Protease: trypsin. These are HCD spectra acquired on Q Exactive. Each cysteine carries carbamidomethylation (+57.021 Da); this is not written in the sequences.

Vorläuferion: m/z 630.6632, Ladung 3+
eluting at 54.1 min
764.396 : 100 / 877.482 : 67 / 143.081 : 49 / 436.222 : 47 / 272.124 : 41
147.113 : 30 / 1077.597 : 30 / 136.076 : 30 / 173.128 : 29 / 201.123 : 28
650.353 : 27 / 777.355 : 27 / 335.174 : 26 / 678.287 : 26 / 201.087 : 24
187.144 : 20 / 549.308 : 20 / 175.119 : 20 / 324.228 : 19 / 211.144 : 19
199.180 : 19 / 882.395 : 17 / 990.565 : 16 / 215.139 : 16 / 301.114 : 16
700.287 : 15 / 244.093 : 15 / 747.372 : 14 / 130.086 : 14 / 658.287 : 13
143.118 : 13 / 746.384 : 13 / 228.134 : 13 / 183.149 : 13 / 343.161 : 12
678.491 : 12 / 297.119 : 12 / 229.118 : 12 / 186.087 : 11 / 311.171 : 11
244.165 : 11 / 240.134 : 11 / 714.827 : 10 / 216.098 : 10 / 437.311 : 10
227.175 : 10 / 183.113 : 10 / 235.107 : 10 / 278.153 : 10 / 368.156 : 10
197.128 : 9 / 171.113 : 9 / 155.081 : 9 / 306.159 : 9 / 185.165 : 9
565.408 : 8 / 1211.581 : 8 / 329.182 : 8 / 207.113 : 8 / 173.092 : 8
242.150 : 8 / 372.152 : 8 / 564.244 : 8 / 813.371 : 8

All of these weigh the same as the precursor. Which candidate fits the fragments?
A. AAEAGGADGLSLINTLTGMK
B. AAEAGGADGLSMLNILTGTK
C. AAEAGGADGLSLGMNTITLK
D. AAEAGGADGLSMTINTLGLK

AAEAGGADGLSLINTLTGMK, labeled A. Tally of matched b and y ions: 15 for A, 8 for B, 9 for C and 8 for D.

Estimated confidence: high
What each peak is: 147.11 -> y1; 278.15 -> y2; 335.17 -> y3; 436.22 -> y4; 549.31 -> y5; 650.35 -> y6; 764.40 -> y7; 877.48 -> y8; 990.57 -> y9; 1077.60 -> y10; 143.08 -> b2; 272.12 -> b3; 343.16 -> b4; 700.29 -> b9; 813.37 -> b10; 130.09 -> y1-NH3; 746.38 -> y7-H2O; 747.37 -> y7-NH3; 882.40 -> b11-H2O; 143.12 -> int GL-CO; 171.11 -> int GL; 173.09 -> int AE-CO; 173.13 -> int LS-CO; 183.11 -> int LS-H2O; 186.09 -> int AGG; 187.14 -> int TL-CO; 197.13 -> int TL-H2O; 199.18 -> int LI-CO; 201.09 -> int AE; 201.12 -> int LS; 215.14 -> int TL; 216.10 -> int NT; 227.18 -> int LI; 228.13 -> int IN; 244.09 -> int GAD; 301.11 -> int GGAD; 311.17 -> int INT-H2O; 329.18 -> int INT